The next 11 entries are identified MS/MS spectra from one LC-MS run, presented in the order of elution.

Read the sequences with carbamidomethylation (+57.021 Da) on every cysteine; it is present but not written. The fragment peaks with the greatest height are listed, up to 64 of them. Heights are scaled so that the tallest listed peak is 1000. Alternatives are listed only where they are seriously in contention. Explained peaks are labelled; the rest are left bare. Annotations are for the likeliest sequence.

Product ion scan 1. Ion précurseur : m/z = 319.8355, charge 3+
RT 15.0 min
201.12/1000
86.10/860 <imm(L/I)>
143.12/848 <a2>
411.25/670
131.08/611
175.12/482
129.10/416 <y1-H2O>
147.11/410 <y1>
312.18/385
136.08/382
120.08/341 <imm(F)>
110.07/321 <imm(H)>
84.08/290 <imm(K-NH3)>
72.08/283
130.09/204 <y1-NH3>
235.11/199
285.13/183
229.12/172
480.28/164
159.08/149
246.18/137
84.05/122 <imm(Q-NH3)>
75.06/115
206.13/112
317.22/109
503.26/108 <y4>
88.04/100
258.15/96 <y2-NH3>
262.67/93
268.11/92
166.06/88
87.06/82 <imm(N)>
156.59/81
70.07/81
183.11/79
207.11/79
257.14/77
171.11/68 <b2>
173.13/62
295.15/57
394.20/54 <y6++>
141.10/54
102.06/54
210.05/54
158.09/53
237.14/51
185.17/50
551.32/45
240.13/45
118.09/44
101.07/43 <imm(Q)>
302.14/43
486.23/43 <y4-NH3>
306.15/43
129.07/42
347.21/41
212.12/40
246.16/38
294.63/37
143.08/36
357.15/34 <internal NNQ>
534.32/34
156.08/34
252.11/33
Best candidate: GIFHNNQK (probable, 85%)
Calculated monoisotopic mass: 956.4828 Da; Precursor error: +1.9 ppm; Bonds covered: 3 of 7; Protein: Probable arginine kinase F46H5.3 (F46H5.3, Q10454); Precursor neutral mass: 956.485 Da

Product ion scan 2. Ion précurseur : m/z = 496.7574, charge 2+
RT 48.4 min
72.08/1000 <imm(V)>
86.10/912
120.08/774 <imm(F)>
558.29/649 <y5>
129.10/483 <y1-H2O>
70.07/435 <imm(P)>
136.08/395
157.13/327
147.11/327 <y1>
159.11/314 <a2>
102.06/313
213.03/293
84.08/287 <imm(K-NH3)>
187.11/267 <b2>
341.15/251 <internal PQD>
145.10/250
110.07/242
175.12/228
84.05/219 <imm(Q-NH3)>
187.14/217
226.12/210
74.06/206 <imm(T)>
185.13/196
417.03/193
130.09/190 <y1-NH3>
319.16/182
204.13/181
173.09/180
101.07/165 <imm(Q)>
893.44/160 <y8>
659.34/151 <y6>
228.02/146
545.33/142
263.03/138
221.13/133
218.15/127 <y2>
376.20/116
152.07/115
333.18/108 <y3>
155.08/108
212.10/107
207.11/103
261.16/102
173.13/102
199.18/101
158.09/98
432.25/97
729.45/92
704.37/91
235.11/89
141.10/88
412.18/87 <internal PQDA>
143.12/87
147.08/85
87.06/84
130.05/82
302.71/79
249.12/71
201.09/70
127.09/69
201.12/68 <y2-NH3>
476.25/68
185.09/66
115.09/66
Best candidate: VSFTPQDAK (confident, 99%)
Calculated monoisotopic mass: 991.4975 Da; Precursor error: +2.8 ppm; Bonds covered: 7 of 8; Protein: Calponin-homology (CH) domain-containing protein (fln-2, D0VWL6); Precursor neutral mass: 991.500 Da

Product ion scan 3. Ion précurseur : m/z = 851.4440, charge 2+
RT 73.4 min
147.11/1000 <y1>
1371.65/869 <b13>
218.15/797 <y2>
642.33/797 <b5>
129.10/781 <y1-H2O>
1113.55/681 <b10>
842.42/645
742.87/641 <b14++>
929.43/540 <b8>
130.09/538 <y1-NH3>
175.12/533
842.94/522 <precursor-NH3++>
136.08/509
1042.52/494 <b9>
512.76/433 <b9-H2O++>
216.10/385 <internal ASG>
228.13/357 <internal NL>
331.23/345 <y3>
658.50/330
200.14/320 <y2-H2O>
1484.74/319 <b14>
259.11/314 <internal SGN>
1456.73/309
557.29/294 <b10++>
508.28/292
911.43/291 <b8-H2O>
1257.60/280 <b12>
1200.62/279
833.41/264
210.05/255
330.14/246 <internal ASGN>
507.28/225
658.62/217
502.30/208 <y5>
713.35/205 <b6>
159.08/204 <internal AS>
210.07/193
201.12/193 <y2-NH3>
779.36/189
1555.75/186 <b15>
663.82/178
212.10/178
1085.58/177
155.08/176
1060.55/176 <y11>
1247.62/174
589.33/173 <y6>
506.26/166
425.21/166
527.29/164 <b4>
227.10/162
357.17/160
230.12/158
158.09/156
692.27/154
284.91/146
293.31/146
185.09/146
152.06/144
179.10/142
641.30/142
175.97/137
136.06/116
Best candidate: RQIEDAESLASGNLAK (confident, 99%)
Calculated monoisotopic mass: 1700.8693 Da; Precursor error: +2.4 ppm; Bonds covered: 11 of 15; Protein: MYOsin heavy chain structural genes (myo-5, Q21000); Precursor neutral mass: 1700.873 Da

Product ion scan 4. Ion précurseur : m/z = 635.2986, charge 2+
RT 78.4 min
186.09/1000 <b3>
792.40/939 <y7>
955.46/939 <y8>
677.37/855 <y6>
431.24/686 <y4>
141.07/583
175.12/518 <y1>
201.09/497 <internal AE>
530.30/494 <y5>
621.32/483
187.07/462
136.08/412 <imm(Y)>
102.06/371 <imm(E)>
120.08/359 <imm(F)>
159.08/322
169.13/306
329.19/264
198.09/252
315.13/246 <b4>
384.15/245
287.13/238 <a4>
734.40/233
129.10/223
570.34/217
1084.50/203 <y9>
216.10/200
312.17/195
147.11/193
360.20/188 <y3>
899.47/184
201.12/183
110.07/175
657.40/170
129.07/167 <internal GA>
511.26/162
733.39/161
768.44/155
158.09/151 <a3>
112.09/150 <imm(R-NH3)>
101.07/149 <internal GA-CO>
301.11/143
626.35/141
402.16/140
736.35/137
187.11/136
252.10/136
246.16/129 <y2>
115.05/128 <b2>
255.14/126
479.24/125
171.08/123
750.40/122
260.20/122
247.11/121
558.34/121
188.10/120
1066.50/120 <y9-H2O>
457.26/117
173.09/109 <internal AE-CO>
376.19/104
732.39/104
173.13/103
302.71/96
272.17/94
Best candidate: GGAEYDFVANAR (confident, 99%)
Calculated monoisotopic mass: 1268.5786 Da; Precursor error: +3.2 ppm; Bonds covered: 10 of 11; Protein: WaRThog (Hedgehog-like family) (wrt-10, Q09635); Precursor neutral mass: 1268.583 Da

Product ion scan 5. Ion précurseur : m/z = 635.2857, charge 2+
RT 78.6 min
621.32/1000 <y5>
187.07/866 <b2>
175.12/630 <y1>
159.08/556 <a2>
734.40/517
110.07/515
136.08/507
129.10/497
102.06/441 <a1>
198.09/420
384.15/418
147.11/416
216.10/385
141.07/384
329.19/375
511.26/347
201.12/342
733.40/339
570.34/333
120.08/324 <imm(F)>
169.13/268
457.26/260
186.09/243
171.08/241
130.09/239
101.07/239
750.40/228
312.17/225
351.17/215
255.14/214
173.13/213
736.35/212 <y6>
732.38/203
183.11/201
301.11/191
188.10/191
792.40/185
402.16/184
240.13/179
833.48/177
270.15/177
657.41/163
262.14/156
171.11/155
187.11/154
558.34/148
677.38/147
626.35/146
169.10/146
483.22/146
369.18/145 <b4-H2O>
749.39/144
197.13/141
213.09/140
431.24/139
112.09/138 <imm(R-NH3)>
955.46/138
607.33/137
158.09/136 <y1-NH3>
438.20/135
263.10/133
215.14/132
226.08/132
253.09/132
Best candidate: EGVTM(+15.99)DPAMFR (probable, 90%)
Calculated monoisotopic mass: 1268.5529 Da; Precursor error: +3.1 ppm; Bonds covered: 4 of 10; Protein: NADH dehydrogenase [ubiquinone] 1 beta subcomplex subunit 4 (nuo-6, Q23098); Precursor neutral mass: 1268.557 Da
Probably mixed in: GGAEYDFVANAR, 2+, precursor 635.30. Ions: 186.09 [b3] | 431.24 [y4] | 792.40 [y7] | 955.46 [y8]

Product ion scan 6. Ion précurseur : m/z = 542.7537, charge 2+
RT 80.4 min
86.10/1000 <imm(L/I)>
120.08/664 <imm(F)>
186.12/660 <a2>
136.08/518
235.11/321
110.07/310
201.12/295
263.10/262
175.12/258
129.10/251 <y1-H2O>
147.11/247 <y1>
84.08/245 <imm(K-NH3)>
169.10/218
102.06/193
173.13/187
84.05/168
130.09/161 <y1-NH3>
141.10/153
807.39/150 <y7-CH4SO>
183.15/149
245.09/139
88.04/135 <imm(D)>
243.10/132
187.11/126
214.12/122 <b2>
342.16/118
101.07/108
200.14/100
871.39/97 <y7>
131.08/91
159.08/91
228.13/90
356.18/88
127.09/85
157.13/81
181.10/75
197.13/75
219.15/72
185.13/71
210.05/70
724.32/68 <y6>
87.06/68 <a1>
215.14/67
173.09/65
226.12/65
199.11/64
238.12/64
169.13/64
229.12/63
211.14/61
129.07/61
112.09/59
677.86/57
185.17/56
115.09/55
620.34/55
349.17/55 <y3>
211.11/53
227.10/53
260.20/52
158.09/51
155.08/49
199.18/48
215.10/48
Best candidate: NVFDLM(+15.99)SDK (confident, 98%)
Calculated monoisotopic mass: 1083.4907 Da; Precursor error: +2.0 ppm; Bonds covered: 4 of 8; Protein: Cap-specific mRNA (nucleoside-2'-O-)-methyltransferase 1 (cmtr-1, Q9NAA5); Precursor neutral mass: 1083.493 Da

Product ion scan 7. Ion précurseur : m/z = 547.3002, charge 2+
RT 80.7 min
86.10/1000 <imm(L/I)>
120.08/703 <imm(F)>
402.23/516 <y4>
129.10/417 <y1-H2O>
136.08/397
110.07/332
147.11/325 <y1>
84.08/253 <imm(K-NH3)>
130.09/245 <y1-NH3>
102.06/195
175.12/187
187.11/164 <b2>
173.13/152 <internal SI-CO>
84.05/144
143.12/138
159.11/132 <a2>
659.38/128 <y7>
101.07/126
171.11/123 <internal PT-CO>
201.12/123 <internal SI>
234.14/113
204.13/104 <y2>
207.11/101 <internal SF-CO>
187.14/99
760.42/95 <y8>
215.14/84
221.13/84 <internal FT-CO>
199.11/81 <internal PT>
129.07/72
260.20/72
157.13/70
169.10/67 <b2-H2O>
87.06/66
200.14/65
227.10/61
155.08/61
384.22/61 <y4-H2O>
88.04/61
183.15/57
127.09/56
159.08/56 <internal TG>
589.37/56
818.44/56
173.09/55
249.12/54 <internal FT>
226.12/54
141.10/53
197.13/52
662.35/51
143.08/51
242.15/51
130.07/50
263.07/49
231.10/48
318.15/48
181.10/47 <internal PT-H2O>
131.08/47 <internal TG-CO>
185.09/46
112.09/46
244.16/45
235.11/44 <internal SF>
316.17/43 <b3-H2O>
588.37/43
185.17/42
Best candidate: VSFTGSIPTGK (confident, 99%)
Calculated monoisotopic mass: 1092.5815 Da; Precursor error: +3.9 ppm; Bonds covered: 6 of 10; Protein: Aldehyde dehydrogenase domain-containing protein (alh-11, Q20352); Precursor neutral mass: 1092.586 Da

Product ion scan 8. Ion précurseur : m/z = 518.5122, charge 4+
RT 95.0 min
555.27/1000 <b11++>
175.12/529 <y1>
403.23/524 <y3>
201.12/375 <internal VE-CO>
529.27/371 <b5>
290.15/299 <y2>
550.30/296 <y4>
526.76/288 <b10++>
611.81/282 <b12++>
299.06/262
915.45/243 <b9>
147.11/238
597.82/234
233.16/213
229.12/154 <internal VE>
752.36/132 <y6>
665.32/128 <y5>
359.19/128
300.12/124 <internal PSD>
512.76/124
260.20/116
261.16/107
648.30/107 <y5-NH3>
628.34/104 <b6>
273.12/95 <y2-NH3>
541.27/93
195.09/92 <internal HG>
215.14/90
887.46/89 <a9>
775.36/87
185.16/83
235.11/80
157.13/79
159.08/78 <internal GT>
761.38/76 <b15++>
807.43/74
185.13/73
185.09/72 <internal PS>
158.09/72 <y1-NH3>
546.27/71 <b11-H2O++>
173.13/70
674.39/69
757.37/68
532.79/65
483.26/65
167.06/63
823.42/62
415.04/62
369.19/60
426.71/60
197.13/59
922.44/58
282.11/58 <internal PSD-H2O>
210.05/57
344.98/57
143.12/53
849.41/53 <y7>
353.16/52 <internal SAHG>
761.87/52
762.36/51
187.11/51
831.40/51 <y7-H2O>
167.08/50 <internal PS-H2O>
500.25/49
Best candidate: VRGTDVESAHGIPSDFLDR (confident, 99%)
Calculated monoisotopic mass: 2070.0130 Da; Precursor error: +3.2 ppm; Bonds covered: 12 of 18; Protein: RuvB-like 2 (ruvb-2, Q9GZH2); Precursor neutral mass: 2070.020 Da

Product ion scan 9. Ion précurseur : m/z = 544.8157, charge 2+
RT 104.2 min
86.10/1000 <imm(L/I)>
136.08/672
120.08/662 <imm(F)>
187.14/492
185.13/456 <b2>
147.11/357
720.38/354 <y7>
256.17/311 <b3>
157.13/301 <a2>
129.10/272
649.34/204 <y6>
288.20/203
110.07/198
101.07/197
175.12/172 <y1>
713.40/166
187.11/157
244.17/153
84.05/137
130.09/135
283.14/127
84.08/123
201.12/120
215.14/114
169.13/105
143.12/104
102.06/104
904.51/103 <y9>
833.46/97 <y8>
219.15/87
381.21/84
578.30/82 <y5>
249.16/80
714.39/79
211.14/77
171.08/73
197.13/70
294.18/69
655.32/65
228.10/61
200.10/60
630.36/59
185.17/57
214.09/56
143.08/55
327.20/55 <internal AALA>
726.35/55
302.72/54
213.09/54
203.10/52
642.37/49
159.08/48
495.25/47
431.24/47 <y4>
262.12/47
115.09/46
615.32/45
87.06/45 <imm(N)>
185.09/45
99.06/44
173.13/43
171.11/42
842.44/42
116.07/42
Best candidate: LAALAAFNAAR (confident, 99%)
Calculated monoisotopic mass: 1087.6138 Da; Precursor error: +2.8 ppm; Bonds covered: 7 of 10; Protein: Nuclear anchorage protein 1 (anc-1, Q9N4M4); Precursor neutral mass: 1087.617 Da

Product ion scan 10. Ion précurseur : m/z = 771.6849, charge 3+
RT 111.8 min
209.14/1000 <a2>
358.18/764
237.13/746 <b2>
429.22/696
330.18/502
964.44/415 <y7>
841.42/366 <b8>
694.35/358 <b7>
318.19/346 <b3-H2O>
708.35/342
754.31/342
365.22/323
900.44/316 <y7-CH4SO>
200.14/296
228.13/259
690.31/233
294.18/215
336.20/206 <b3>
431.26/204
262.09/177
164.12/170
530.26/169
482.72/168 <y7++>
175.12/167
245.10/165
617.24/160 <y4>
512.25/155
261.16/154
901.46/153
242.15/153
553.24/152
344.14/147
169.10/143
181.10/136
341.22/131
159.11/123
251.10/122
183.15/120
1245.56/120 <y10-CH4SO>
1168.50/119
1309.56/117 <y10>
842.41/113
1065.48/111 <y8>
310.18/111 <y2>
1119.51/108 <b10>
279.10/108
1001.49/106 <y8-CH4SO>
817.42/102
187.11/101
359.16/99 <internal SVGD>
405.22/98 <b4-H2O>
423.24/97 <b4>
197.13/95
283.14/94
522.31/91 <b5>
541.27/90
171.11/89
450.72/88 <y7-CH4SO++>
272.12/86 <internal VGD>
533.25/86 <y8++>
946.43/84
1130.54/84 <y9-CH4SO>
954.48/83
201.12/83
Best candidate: HVVSVGDFYDETPLHCM(+15.99)YK (confident, 99%)
Calculated monoisotopic mass: 2312.0242 Da; Precursor error: +3.7 ppm; Bonds covered: 12 of 18; Protein: Clc-like protein (clc-6, O45669); Precursor neutral mass: 2312.033 Da

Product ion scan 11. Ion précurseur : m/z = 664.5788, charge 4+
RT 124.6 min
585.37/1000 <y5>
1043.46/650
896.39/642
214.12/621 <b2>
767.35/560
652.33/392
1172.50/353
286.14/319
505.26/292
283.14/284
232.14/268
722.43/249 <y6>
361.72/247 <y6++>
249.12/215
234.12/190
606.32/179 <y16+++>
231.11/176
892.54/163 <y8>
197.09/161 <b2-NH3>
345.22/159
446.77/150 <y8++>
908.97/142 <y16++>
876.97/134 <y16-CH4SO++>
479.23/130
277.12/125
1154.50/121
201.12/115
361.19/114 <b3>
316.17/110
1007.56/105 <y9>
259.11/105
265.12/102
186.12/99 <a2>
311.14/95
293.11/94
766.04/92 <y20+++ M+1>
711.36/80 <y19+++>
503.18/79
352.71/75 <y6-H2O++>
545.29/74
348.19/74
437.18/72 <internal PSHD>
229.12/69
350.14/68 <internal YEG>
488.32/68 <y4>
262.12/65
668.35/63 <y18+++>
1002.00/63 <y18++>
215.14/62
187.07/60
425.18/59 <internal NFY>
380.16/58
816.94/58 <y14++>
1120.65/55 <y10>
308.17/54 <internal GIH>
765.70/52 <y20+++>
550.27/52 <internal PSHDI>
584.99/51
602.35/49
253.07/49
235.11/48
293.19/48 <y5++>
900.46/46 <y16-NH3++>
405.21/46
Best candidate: VNFYEGEPSHDIM(+15.99)IDGIHPTIVR (confident, 99%)
Calculated monoisotopic mass: 2654.2799 Da; Precursor error: +2.3 ppm; Bonds covered: 12 of 22; Protein: Conserved domain protein (C18E9.5, Q18091); Precursor neutral mass: 2654.286 Da
Probably mixed in: GVEFEDFCLGR, 2+, precursor 664.80. Ions: 232.14 [y2] | 286.14 [b3] | 345.22 [y3] | 505.26 [y4] | 652.33 [y5] | 767.35 [y6] | 896.39 [y7] | 1043.46 [y8] | 1172.50 [y9]

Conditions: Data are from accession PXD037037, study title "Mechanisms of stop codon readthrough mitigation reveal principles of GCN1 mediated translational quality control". Species listed for the study: Caenorhabditis elegans and Homo sapiens. Digestion was done with trypsin. Instrument used: Q Exactive HF. Fragmentation used: HCD.